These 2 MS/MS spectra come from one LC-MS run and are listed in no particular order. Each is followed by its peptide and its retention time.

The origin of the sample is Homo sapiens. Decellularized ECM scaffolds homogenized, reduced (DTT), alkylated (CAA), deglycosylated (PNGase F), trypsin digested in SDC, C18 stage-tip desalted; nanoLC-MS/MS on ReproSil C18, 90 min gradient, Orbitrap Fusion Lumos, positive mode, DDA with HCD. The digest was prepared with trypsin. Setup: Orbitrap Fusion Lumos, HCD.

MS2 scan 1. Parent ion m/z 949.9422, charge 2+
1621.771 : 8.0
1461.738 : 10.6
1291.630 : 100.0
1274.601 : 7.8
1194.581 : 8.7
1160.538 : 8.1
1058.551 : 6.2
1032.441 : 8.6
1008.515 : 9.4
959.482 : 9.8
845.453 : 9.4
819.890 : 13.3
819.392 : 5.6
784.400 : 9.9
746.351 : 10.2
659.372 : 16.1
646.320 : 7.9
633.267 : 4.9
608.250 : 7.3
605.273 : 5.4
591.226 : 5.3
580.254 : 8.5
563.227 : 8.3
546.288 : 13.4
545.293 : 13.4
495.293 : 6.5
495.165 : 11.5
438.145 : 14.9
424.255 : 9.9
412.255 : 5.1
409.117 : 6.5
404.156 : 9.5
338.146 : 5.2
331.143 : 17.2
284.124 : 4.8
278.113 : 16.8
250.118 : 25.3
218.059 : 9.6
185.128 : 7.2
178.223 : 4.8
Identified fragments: 218.059: internal-C[Carbamidomethyl]G, 250.118: a2, 278.113: b2, 284.124: internal-PGE, 331.143: internal-C[Carbamidomethyl]GL, 438.145: b3, 495.165: b4, 546.288: y5, 580.254: a5, 591.226: b5-NH3, 608.250: b5, 633.267: internal-PGEYW, 646.320: y11++, 659.372: y6, 746.351: internal-PGEYWL, 845.453: y7, 1008.515: y8, 1194.581: y10, 1274.601: y11-NH3, 1291.630: y11, 1461.738: y13, 1621.771: y14
Candidate: NYC[Carbamidomethyl]GLPGEYWLGNDKI (0.99)
tR = 51.8 min

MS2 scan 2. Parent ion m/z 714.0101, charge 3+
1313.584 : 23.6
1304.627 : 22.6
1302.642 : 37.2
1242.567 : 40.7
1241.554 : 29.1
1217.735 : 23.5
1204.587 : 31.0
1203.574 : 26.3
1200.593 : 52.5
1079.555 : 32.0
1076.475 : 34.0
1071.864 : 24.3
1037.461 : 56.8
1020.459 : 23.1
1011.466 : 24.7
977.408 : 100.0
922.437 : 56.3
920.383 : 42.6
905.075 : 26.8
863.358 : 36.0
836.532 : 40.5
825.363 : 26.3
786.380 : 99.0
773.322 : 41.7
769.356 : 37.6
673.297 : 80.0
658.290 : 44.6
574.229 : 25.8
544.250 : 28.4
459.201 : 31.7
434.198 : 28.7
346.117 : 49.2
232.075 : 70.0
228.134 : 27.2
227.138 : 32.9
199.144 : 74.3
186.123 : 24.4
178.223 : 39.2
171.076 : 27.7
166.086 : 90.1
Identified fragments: 166.086: y1, 228.134: internal-NL, 232.075: b2, 346.117: b3, 459.201: b4, 574.229: b5, 673.297: b6, 769.356: b7-NH3, 786.380: b7, 922.437: y8, 1037.461: y9, 1241.554: y11, 1242.567: y11 isotope
Candidate: AC[Carbamidomethyl]NLDVILGFDGSRDQNVF (0.99)
tR = 55.6 min